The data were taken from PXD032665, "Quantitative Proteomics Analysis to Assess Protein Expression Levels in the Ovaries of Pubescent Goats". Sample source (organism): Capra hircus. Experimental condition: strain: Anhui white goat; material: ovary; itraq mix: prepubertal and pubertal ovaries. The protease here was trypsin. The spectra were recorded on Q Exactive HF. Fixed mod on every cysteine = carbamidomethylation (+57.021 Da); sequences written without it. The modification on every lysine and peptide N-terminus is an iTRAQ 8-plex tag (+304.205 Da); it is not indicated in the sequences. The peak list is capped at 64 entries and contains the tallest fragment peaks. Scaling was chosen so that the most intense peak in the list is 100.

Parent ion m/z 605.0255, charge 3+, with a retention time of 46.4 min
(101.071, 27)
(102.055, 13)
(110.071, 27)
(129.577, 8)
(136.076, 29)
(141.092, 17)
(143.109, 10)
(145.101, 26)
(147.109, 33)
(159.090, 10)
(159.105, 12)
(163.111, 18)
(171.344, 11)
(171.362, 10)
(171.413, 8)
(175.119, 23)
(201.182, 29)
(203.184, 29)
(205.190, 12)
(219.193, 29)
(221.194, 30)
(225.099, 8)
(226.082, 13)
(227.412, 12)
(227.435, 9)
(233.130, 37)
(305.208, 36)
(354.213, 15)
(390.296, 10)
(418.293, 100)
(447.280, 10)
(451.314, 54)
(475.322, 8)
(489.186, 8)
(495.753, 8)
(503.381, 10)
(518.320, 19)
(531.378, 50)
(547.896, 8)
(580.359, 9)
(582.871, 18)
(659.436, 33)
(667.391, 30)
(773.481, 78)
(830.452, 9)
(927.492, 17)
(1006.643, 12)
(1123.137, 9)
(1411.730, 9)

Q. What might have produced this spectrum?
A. LLQNLPYSEK
How sure: high
Competing matches: none close

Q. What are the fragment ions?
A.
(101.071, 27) imm Q
(102.055, 13) imm E
(110.071, 27) unassigned
(129.577, 8) unassigned
(136.076, 29) imm Y
(141.092, 17) unassigned
(143.109, 10) unassigned
(145.101, 26) unassigned
(147.109, 33) unassigned
(159.090, 10) unassigned
(159.105, 12) unassigned
(163.111, 18) unassigned
(171.344, 11) unassigned
(171.362, 10) unassigned
(171.413, 8) unassigned
(175.119, 23) unassigned
(201.182, 29) unassigned
(203.184, 29) unassigned
(205.190, 12) unassigned
(219.193, 29) unassigned
(221.194, 30) unassigned
(225.099, 8) unassigned
(226.082, 13) unassigned
(227.412, 12) unassigned
(227.435, 9) unassigned
(233.130, 37) unassigned
(305.208, 36) unassigned
(354.213, 15) unassigned
(390.296, 10) a1
(418.293, 100) b1
(447.280, 10) unassigned
(451.314, 54) y1
(475.322, 8) unassigned
(489.186, 8) unassigned
(495.753, 8) unassigned
(503.381, 10) a2
(518.320, 19) unassigned
(531.378, 50) b2
(547.896, 8) unassigned
(580.359, 9) y2
(582.871, 18) unassigned
(659.436, 33) b3
(667.391, 30) y3
(773.481, 78) b4
(830.452, 9) y4
(927.492, 17) unassigned
(1006.643, 12) unassigned
(1123.137, 9) unassigned
(1411.730, 9) unassigned

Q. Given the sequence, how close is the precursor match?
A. Using the theoretical m/z of 605.0275, one obtains an error of -3.3 ppm.

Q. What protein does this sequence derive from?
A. Structural maintenance of chromosomes protein 5 (SMC5, A0A452F103), residues 1058 to 1067; it is shared, with other genes numbering 5.

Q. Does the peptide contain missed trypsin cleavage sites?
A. Zero.